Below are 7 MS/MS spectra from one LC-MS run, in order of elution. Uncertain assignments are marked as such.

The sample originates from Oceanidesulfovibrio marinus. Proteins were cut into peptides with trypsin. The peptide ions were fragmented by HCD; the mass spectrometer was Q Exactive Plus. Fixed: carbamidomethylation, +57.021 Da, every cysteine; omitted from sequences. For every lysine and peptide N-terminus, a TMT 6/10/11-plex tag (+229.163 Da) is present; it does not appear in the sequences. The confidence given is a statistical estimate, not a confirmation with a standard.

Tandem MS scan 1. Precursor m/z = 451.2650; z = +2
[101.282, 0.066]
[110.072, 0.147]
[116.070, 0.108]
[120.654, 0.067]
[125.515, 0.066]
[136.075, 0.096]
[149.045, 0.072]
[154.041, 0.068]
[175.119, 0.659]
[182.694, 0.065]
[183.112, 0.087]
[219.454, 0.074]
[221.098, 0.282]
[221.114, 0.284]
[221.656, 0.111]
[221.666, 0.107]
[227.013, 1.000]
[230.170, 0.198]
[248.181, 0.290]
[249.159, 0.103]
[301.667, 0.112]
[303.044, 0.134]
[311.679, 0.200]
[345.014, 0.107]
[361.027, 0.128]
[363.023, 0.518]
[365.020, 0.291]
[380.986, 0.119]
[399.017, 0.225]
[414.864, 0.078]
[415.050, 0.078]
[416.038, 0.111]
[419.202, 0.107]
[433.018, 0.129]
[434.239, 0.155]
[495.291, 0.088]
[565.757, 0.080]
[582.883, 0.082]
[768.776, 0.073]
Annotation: no assignments
Rank 1: not identified
Measured neutral mass: 900.515 Da

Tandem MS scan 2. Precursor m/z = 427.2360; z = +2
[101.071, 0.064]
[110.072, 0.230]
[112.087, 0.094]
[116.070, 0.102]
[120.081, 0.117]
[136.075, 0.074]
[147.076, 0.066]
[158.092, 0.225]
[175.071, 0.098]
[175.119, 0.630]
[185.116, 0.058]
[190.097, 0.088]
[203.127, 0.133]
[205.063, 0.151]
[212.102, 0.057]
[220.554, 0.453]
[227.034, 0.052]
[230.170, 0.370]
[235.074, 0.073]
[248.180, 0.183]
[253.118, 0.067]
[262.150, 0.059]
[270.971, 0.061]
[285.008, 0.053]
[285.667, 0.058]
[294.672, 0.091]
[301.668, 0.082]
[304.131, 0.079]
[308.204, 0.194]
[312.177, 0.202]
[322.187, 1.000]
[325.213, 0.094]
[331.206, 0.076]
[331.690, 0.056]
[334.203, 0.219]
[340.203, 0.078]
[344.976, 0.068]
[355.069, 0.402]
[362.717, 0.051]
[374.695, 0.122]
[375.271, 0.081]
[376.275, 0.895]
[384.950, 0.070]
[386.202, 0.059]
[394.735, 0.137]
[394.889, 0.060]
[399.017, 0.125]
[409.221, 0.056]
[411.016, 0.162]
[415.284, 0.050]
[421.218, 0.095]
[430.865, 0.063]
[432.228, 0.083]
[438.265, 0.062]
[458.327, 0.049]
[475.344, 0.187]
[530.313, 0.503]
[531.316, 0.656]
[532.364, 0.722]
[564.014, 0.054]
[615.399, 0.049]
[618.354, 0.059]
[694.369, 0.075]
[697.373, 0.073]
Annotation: no assignments
Rank 1: no reliable match
Measured neutral mass: 852.457 Da

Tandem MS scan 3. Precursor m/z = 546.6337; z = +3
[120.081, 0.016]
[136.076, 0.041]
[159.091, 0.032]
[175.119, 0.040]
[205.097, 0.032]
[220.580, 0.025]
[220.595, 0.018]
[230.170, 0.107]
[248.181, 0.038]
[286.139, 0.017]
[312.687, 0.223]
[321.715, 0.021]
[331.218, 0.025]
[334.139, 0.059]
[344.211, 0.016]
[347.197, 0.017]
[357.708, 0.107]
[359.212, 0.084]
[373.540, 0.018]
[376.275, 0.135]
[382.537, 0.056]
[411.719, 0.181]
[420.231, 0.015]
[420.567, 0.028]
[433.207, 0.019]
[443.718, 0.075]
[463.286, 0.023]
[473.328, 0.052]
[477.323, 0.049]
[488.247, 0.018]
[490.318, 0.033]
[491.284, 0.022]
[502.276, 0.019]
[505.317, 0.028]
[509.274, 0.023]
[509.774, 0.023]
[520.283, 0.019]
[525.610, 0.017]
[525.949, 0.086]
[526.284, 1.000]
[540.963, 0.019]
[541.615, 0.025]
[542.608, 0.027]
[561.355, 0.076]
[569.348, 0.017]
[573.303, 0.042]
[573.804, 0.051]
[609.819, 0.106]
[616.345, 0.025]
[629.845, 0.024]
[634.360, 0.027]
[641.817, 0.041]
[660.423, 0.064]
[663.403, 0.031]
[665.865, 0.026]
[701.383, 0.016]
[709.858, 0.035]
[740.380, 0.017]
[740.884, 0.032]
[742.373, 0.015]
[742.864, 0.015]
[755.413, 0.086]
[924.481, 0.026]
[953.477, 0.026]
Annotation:
mz,ion
376.275,y1
477.323,y2
663.403,y3
924.481,y5
357.708,b4++
488.247,b6++
159.091,W immonium
230.170,tag ion
Rank 1: RVNDTCWTK (confidence 55%)
Measured neutral mass: 1636.879 Da

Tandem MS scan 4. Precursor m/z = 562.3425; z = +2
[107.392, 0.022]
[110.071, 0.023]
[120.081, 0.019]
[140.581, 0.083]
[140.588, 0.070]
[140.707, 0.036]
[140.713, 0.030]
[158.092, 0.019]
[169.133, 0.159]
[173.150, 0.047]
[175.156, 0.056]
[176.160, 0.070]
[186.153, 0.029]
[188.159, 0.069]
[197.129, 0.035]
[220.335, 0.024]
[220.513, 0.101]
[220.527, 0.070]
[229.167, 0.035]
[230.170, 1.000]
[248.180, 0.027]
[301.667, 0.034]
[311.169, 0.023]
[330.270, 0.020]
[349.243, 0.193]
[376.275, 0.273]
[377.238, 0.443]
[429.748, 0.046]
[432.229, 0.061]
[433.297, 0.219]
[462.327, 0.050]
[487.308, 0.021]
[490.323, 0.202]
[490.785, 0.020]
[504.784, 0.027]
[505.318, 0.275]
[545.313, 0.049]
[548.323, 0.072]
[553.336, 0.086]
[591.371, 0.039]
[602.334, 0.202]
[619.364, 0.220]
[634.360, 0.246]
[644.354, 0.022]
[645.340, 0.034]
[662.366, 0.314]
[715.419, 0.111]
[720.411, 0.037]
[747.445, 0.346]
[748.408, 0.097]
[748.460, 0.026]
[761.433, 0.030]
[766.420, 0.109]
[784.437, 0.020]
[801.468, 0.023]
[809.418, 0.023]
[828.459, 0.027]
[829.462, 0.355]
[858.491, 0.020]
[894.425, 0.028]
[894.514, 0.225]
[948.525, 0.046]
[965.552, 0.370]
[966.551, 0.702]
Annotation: no assignments
Rank 1: unidentified
Measured neutral mass: 1122.670 Da

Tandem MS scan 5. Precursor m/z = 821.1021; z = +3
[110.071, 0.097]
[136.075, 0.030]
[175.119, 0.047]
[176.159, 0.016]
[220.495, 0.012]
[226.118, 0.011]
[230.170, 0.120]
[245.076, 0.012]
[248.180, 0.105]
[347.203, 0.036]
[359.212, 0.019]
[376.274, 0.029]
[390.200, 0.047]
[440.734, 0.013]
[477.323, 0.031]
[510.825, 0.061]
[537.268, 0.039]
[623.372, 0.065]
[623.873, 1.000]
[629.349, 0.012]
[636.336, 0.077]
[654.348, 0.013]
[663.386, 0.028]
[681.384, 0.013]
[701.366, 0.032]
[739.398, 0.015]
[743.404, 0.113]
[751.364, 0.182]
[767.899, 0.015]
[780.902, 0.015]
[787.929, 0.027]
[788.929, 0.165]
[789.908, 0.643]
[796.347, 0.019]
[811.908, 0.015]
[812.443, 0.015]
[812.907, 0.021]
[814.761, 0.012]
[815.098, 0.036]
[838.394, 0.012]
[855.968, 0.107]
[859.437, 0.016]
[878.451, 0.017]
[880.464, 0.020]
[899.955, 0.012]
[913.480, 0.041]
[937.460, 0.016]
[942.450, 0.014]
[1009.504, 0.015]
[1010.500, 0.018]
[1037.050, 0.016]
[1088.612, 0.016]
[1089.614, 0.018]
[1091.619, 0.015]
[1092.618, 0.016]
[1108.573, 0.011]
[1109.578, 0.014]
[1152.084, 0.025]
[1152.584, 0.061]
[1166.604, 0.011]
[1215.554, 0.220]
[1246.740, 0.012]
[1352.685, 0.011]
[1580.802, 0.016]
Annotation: no assignments
Rank 1: unknown
Measured neutral mass: 2460.284 Da

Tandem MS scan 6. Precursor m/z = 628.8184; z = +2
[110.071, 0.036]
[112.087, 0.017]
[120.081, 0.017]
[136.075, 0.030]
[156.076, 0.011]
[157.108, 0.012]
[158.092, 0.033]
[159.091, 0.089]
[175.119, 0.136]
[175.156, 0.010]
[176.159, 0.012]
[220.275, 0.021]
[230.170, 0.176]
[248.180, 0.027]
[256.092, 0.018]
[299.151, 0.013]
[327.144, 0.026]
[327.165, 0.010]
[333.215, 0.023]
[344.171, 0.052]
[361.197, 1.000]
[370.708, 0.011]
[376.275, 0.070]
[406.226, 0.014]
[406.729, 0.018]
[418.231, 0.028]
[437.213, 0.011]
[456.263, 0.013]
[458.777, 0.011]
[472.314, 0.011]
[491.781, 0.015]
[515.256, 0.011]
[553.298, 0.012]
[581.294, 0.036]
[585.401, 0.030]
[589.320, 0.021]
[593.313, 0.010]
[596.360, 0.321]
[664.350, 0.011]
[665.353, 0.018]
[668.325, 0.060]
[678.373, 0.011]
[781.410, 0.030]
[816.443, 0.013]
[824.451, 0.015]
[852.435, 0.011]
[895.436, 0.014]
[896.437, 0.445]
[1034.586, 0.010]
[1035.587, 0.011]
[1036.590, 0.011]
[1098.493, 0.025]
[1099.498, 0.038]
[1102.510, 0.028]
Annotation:
mz,ion
175.119,y1
361.197,y2
418.231,b2
581.294,b3
668.325,b4
781.410,b5
896.437,b6
157.108,y1-H2O
158.092,y1-NH3
344.171,y2-NH3
333.215,a1
553.298,a3
112.087,R-NH3 immonium
136.075,Y immonium
159.091,W immonium
230.170,tag ion
Rank 1: MGYSLDWR (confidence 80%)
Measured neutral mass: 1255.622 Da

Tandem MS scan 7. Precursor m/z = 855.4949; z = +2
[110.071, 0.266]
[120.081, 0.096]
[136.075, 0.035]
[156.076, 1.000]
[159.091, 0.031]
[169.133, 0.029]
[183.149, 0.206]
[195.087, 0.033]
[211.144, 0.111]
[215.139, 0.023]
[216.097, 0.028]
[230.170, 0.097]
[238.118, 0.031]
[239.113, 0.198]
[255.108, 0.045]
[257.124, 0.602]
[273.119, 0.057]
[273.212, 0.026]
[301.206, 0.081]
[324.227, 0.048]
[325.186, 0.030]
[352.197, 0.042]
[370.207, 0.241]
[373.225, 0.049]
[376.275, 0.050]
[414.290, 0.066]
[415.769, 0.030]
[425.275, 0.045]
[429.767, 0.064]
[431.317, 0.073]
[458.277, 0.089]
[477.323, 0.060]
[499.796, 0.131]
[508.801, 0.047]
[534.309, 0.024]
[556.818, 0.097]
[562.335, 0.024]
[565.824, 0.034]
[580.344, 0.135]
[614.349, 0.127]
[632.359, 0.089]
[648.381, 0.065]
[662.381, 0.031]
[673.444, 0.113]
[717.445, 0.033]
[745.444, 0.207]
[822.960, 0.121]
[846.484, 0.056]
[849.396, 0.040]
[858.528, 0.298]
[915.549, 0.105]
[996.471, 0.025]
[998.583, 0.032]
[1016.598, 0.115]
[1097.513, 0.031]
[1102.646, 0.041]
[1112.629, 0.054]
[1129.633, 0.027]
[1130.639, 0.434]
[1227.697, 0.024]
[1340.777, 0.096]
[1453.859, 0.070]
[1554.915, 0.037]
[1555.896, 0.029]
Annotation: no assignments
Rank 1: unknown
Measured neutral mass: 1708.975 Da